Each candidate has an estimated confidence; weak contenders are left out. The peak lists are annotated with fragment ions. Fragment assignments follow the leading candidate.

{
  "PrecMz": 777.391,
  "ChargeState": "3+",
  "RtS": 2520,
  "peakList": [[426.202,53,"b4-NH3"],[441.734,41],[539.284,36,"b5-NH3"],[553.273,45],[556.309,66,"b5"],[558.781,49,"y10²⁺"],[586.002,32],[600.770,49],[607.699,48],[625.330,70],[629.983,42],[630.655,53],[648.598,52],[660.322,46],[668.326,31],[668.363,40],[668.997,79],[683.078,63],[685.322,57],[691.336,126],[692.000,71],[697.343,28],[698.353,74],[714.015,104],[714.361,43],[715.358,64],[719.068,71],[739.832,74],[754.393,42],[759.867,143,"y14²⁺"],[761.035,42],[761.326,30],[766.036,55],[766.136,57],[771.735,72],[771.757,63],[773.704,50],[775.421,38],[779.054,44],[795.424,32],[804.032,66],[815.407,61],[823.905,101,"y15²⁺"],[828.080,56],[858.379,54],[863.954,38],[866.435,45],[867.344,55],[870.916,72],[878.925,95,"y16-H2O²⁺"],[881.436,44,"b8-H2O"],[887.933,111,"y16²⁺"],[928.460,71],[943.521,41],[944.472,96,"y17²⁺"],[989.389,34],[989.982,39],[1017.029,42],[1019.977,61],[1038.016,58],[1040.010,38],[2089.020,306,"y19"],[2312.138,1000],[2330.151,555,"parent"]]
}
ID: QISNLQQSISDAEQRGEN[Deamidated]ALK
Confidence: very low
Also possible: QISNLQQSISDAEQ[Deamidated]RGENALK (very low)
The site of the modification is ambiguous.

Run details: Source species: Chlamydomonas reinhardtii. Digestion of the proteins employed trypsin. Instrument: Q Exactive.